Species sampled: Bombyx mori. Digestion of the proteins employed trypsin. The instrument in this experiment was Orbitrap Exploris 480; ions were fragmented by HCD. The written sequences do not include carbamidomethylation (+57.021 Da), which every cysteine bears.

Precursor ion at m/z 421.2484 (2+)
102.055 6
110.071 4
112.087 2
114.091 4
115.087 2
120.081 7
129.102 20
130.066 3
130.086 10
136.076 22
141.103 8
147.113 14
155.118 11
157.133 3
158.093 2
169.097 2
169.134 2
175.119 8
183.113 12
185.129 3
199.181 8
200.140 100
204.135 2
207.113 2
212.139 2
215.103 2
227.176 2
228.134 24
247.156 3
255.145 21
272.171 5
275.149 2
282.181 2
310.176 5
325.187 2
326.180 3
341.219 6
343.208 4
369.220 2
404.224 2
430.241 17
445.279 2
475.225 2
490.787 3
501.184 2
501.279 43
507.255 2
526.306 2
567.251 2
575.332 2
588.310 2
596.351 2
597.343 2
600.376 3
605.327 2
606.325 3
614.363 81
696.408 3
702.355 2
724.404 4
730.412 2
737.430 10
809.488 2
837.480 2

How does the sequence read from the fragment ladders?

A neutral mass of 840.482 Da follows from the precursor at m/z 421.2484 with charge 2+.

y ladder (C-terminus first), start = water + proton (19.018):
y1 175.119: +156.101 = R
y2 272.171: +97.052 = P
y3 343.208: +71.037 = A
y4 430.241: +87.033 = S
y5 501.279: +71.038 = A
y6 614.363: +113.084 = L/I
Last y -> MH+ (whole peptide): 227.13 = a gap, perhaps A + R, or L/I + N, or Q + V

In the b series, reading runs from the N-terminus and begins at a proton (1.007):
b2 228.134: +227.127 = a gap, perhaps A + R, or L/I + N, or Q + V
b3 341.219: +113.085 = L/I

These singly charged ions give only part of the sequence: <gap 227.127>LASAPR. L = Leu or Ile.

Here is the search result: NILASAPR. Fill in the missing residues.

NI accounts for the 227.127 gap (calc. 227.127).
The peptide's calculated mass is 840.482 Da.

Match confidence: 0.99
Peaks accounted for: 200.140 [a2], 614.363 [y6], 501.279 [y5], 228.134 [b2], 255.145 [y2-NH3], 430.241 [y4], 141.103 [int AP-CO], 175.119 [y1], 199.181 [int IL-CO], 341.219 [b3], 272.171 [y2], 343.208 [y3], 326.180 [y3-NH3], 157.133 [int LA-CO], 185.129 [int LA], 169.097 [int AP], 227.176 [int IL], 207.113 [y4-NH3 2+], 596.351 [y6-H2O], 112.087 [imm(R-NH3)], 158.093 [y1-NH3]